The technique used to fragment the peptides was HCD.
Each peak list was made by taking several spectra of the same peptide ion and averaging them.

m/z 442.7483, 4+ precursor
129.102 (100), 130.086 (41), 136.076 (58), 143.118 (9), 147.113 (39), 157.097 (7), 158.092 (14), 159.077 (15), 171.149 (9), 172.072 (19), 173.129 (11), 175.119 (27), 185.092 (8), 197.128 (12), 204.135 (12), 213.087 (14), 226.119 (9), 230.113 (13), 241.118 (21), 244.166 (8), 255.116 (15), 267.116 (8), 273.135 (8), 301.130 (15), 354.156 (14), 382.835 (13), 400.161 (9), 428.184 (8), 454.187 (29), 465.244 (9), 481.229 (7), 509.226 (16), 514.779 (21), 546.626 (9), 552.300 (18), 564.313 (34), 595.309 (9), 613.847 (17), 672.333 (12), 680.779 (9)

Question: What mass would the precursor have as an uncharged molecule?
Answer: 1766.964 Da, calculated as (m/z − 1.00728) × 4.

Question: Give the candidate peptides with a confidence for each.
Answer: INADKVVVTRPGGEQGK
Match probability: 99%

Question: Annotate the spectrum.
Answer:
147.11	y1
204.14	y2
672.33	y7
465.24	y9++
514.78	y10++
564.31	y11++
613.85	y12++
552.30	y16+++
129.10	y1-H2O
130.09	y1-NH3